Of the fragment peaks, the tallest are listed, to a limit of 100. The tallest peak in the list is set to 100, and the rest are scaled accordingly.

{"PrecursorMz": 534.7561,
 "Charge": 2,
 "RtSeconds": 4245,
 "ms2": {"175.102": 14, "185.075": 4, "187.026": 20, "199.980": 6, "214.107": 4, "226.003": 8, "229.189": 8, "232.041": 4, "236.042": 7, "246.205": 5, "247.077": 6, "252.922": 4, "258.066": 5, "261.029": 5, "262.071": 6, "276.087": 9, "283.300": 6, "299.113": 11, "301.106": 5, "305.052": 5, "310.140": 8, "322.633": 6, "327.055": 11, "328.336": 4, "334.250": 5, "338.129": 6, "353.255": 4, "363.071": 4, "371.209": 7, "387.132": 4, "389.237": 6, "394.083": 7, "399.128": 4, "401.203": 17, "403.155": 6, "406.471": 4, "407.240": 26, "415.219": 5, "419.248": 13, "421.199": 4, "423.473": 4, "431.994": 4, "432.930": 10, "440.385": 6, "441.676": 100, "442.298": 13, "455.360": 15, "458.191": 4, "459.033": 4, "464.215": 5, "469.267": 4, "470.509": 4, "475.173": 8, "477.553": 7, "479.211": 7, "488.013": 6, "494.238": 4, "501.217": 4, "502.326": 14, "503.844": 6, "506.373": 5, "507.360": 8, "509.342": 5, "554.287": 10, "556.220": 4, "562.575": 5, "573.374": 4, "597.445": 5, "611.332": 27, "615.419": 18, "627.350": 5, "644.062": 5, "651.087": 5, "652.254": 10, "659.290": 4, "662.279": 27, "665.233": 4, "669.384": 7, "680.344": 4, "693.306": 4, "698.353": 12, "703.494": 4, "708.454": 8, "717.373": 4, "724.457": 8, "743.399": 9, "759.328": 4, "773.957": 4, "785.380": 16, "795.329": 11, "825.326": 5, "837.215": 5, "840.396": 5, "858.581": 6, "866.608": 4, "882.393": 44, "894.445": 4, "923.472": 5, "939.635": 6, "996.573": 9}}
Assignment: ADPSSGFPYK (99%)
Elemental formula: C49H69N11O16
Monoisotopic mass: 1067.4924 Da
Error: +4.9 ppm
Explained intensity: 15%
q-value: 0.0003
Precursor neutral mass: 1067.498 Da
Fragment annotation:
mz,ion
407.240,y(3) +PYK
554.287,y(4) +F
611.332,y(5) +G
698.353,y(6) +S
785.380,y(7) +S
458.191,b(5)
662.279,b(7) +GF
759.328,b(8) +P
680.344,y(6)-H2O

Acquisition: Organism: Leishmania donovani. Conditions of this sample: strain: HU3; material: promastigote cells; time: mid-logarithmic growth phase; medium: RPMI with 10% fetal bovine serum and hemin. The digest was prepared with trypsin. Which instrument? LTQ Orbitrap Velos.